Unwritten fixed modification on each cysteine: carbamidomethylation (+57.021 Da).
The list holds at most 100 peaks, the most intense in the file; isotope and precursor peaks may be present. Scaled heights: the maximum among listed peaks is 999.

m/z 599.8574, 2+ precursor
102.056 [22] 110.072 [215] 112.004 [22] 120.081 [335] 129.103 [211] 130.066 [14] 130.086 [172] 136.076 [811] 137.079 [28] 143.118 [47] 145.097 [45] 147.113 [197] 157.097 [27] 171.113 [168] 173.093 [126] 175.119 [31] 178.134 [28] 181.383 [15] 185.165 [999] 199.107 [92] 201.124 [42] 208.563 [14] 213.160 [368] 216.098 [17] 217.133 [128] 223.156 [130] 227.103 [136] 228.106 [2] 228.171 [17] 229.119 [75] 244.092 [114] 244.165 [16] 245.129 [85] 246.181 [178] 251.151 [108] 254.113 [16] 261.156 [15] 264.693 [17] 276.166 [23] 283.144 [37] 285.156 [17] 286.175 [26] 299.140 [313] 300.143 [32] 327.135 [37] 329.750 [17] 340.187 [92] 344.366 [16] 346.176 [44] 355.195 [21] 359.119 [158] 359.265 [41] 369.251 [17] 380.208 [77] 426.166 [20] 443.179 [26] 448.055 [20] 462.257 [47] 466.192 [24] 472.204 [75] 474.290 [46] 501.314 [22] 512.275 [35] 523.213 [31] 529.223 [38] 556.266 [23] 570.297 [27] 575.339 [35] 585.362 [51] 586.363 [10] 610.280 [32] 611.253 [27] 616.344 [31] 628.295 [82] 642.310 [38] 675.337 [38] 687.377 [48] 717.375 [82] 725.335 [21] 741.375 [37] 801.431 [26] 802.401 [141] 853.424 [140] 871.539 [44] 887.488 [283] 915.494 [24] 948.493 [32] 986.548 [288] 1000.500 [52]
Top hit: VIVGINEDLVK (0.99)
Calculated mass: 1197.6969 Da; Mass error: +2.8 ppm; Bonds covered: 8 of 10; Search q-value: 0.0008; Neutral mass: 1197.700 Da; Order not shown by the fragments: V1-I2, N6-E7
Assigned peaks:
mz,ion
102.056,Imm-E
129.103,y1-18
130.086,y1-17
147.113,y1
185.165,a2
213.160,b2
228.171,y2-18
246.181,y2
285.156,int GIN
359.119,int NED
359.265,y3
369.251,b4
472.204,int INED
474.290,y4
717.375,y6
887.488,y8
986.548,y9
Looks chimeric with: TALLDADVNLR [z=2] - b2 173.093, y1 175.119, b3 286.175, y4 501.314, y5 616.344, y6 687.377, y7 802.401, y8 915.494

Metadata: Sample conditions: organism: Treponema pedis; material: cell pellet. Proteins were proteolysed with trypsin. Spectra from Q Exactive.